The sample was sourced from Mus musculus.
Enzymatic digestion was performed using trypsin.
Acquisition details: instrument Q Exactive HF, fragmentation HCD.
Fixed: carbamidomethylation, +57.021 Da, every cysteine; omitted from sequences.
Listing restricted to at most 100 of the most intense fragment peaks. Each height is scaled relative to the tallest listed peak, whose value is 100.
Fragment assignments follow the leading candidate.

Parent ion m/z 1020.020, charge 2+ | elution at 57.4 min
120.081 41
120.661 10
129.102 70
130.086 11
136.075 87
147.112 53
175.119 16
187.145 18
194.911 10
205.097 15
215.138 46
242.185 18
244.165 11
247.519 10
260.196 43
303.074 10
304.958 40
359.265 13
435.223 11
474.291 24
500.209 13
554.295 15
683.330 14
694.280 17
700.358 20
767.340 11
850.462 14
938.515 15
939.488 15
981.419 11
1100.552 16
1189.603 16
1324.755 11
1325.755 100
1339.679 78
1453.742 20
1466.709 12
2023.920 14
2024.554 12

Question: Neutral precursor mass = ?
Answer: Take the m/z, subtract 1.00728, multiply what remains by 2, and you get 2038.025 Da.

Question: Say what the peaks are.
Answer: 147.11 y1, 260.20 y2, 359.27 y3, 474.29 y4, 850.46 y7, 1100.55 y9, 1339.68 y12, 1453.74 y13, 242.19 b2, 700.36 b6, 939.49 b9, 1189.60 b11, 1466.71 b13, 129.10 y1-H2O, 130.09 y1-NH3, 683.33 b6-NH3, 136.08 Y immonium

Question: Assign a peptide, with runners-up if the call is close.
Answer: KLSEQNPAASYYNVDVLK (high)

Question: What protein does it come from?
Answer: F-BAR domain only protein 2 (Fcho2, Q3UQN2), residues 640 to 657.